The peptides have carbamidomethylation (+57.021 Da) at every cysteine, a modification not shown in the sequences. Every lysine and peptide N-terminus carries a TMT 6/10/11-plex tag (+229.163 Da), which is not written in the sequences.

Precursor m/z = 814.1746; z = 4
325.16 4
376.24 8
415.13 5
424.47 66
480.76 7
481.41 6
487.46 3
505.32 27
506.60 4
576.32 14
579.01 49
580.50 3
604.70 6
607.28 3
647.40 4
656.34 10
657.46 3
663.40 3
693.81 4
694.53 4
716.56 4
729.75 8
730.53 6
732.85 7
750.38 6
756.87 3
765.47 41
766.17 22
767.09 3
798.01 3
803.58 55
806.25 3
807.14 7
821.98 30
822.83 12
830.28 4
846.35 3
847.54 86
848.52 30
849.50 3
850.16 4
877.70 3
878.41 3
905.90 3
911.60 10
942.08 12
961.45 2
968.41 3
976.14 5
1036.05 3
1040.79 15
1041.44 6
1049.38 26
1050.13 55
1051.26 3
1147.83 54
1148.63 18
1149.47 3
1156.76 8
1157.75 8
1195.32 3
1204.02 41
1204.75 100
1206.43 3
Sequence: RGSGS(ph)VDETLFALPAASEPVIPSSAEK
Est. probability: 40%
Competing matches: RGSGSVDET(ph)LFALPAASEPVIPSSAEK - 40%; RGS(ph)GSVDETLFALPAASEPVIPSSAEK - 20%
Protein match: Reticulon-4 (Rtn4, Q99P72); Precursor neutral mass: 3252.669 Da
Annotated peaks (first sequence):
* 376.24 = y1
* 424.47 = y6²⁺
* 480.76 = y7²⁺
* 505.32 = y2
* 576.32 = y3
* 579.01 = y9²⁺
* 607.28 = b10-H3PO4²⁺
* 656.34 = b5-H3PO4 or b10²⁺
* 663.40 = y4
* 716.56 = b12-H3PO4²⁺
* 729.75 = b11²⁺
* 750.38 = y5
* 765.47 = b12²⁺
* 847.54 = y6
* 848.52 = y6 iso1
* 905.90 = b15²⁺
* 968.41 = b7
* 1040.79 = b18-H2O²⁺
* 1049.38 = b18²⁺ or b19-H3PO4²⁺
* 1147.83 = b20²⁺
* 1156.76 = y9
* 1204.02 = b21²⁺

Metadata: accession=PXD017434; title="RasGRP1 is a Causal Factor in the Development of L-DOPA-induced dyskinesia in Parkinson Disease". The sample was obtained from Mus musculus. The sample: material: striatum; treatment: L-DOPA; extract: phosphopeptide enrichment (Fe-NTA). The enzyme used for digestion was trypsin. The peptide ions were fragmented by CID; the mass spectrometer was Orbitrap Fusion. Fragment masses are of low resolution, good to about 0.5 m/z.